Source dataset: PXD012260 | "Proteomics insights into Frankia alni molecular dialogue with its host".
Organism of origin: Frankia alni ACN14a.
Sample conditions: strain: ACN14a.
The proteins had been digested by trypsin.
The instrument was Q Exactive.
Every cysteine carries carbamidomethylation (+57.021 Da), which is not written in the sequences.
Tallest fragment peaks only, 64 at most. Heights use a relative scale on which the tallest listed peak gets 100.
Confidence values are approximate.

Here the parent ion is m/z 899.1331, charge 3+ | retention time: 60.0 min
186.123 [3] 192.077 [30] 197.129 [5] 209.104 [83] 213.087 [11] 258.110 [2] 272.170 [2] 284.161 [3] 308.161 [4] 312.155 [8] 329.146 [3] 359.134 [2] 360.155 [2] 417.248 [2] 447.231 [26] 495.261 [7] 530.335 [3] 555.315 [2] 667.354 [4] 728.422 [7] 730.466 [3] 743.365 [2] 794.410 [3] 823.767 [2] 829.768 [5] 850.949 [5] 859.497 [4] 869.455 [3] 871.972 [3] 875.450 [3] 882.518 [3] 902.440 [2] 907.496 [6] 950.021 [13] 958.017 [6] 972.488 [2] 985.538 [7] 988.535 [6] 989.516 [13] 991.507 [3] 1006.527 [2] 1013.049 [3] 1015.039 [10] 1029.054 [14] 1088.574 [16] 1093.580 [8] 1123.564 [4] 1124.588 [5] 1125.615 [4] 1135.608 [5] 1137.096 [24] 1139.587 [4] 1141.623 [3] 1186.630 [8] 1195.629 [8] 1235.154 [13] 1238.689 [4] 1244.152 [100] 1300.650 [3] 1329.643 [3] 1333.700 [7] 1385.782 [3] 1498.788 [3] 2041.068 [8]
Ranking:
* AHPDVFNTLLQILEDGRLTDSQGR (fairly high, 90%)
Elemental formula: C116H187N35O39
Monoisotopic mass: 2694.3725 Da
Matched intensity: 58%
Cleavages seen: 11 of 23
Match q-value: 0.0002
Protein: ATP-dependent protease, Hsp 100, part of multi-chaperone system with DnaK, DnaJ, and GrpE (clpB, Q0RB85)
Residues: 627-650
Measured neutral mass: 2694.377 Da
Order not fixed by the main ion series: D4-V5, Q11-D15, G16-D20, S21-R24
Annotation:
  447.231 y4
  989.516 y9
  495.261 y9 2+
  794.410 y14 2+
  850.949 y15 2+
  907.496 y16 2+
  958.017 y17 2+
  1015.039 y18 2+
  1088.574 y19 2+
  1195.629 y21 2+
  1244.152 y22 2+
  829.768 y22 3+
  875.450 y23 3+
  209.104 b2
  972.488 y9-NH3
  1329.643 y12-NH3
  1006.527 y18-NH3 2+
  1235.154 y22-H2O 2+
  213.087 internal PD
  312.155 internal PDV